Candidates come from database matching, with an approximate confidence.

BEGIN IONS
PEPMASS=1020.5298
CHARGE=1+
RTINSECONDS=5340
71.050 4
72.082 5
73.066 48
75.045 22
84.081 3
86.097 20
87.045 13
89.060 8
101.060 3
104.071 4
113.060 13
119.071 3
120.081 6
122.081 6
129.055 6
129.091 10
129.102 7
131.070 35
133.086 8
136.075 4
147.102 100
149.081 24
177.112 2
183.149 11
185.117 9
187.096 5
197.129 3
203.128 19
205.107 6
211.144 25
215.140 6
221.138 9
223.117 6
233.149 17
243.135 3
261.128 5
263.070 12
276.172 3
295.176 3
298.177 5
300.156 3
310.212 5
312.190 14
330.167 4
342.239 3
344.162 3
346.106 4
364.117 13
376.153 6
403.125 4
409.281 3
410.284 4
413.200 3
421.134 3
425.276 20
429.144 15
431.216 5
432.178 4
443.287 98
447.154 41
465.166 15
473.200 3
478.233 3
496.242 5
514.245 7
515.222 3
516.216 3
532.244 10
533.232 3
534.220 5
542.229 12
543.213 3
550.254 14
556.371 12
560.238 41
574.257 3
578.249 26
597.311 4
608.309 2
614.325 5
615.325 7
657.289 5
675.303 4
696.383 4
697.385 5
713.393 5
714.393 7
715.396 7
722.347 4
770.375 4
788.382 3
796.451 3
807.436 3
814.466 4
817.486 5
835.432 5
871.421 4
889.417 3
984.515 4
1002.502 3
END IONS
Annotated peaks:
m/z 233.149: y2 +TL
m/z 443.287: y4 +PL
m/z 556.371: y5 +L
m/z 263.070: b2 +M[Oxidation]D
m/z 364.117: b3 +T
m/z 465.166: b4 +T
m/z 578.249: b5 +L
m/z 675.303: b6 +P
m/z 788.382: b7 +L
m/z 215.140: y2-H2O
m/z 425.276: y4-H2O
m/z 447.154: b4-H2O
m/z 560.238: b5-H2O
m/z 657.289: b6-H2O
m/z 770.375: b7-H2O
m/z 871.421: b8-H2O
m/z 550.254: a5
m/z 312.190: internal-TLP
m/z 431.216: internal-DTTL
m/z 86.097: imm(L/I)
Best hit: M[Oxidation]DTTLPLTL (confident)
Chemical formula: C44H77N9O16S; Theoretical neutral mass: 1019.5209 Da; Mass error: +1.6 ppm; Explained intensity: 37%; Backbone bonds with an ion: 6 of 8; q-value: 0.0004; Taxon: Homo sapiens; Measured neutral mass: 1019.523 Da

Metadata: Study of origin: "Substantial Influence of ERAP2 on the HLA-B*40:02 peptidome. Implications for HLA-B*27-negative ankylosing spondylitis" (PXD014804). This sample is of Homo sapiens origin. Recorded for this sample: strain: HMy2.C1R transfected with HLA-B*40:02; material: B lymphoblastoid cells; extract: HLA class I-bound peptides (W6/32 immunoaffinity, acid elution). Protease: none. These are HCD spectra acquired on Q Exactive.